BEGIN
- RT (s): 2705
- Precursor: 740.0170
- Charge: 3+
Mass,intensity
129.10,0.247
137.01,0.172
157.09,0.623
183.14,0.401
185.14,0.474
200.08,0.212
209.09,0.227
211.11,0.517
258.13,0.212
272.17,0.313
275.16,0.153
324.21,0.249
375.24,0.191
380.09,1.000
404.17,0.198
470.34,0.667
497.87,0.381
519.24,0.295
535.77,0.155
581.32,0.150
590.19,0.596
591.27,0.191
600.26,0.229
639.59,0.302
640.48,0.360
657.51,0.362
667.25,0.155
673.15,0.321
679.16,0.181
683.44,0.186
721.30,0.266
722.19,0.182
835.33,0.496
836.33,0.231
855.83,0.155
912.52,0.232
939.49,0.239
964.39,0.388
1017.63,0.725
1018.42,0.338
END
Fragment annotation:
y1-H2O+ 129.10
a2+ 157.09
b2+ 185.14
y2-NH3+ 258.13
y2+ 275.16
y3+ 404.17
y4+ 519.24
y5+ 590.19
y5+ isotope 591.27
b12-H2O++ 683.44
y6+ 721.30
y7+ 835.33
y7+ isotope 836.33
y14++ 855.83
y15++ 912.52
y8+ 964.39
y17++ 1017.63
Best hit: LAPLIKEENDMENMADEQK
Estimated confidence: 99%
Mods: none
Precursor mass error: -0.1 ppm
Protein's organism: Saccharomyces cerevisiae

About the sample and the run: The sample was sourced from Saccharomyces cerevisiae. Sample conditions: material: chromatin fraction. The proteins underwent trypsin digestion. The peptide ions were fragmented by HCD; the mass spectrometer was Orbitrap Fusion. Fragment masses are of low resolution, good to about 0.5 m/z.